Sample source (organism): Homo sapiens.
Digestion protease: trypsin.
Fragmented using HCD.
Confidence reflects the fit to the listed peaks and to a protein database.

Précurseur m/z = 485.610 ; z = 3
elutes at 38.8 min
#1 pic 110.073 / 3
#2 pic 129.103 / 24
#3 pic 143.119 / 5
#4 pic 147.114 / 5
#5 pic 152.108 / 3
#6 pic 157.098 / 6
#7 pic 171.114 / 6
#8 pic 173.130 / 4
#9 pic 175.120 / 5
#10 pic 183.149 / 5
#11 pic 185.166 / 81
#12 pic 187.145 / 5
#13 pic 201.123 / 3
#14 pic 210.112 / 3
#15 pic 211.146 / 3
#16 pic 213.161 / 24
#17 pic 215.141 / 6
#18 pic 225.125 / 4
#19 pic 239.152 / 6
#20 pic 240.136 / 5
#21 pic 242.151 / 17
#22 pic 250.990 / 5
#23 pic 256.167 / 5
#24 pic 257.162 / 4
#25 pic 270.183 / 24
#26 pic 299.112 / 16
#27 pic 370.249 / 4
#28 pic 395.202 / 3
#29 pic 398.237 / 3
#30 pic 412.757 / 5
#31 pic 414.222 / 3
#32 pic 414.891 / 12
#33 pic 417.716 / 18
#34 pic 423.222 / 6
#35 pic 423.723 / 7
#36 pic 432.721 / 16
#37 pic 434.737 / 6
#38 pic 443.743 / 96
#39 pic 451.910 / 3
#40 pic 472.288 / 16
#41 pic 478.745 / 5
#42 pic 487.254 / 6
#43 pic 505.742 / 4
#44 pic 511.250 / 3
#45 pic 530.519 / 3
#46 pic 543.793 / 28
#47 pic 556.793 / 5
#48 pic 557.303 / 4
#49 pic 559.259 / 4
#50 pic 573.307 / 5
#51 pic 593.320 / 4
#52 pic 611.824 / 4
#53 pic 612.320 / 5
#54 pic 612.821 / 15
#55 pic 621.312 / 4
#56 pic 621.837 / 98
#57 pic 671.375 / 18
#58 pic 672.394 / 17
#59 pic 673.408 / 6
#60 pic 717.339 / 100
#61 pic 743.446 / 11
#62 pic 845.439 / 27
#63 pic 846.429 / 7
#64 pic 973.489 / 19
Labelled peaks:
  129.10 int. VG-CO
  157.10 int. VG
  175.12 y1
  185.17 a2
  213.16 b2
  242.15 int. LQ
  256.17 int. VGV
  257.16 int. QK
  270.18 b3
  370.25 int. LQK
  414.22 y7-H2O++
  423.22 y7++
  478.75 y8-NH3++
  487.25 y8++
  543.79 y9++
  621.84 y11++
  671.38 y12++
  717.34 y6
  845.44 y7
  973.49 y8
Top candidate: IVGVLQKPQMGER
Confidence in the match: 90%
Other candidates: nothing close
Mods: none
Chemical formula: C63H111N19O18S
Bond coverage: 8 of 12
Protein: Circadian-associated transcriptional repressor (CIART, Q8N365)
Location: 164-176
Protein's organism: Homo sapiens
Measured neutral mass: 1453.808 Da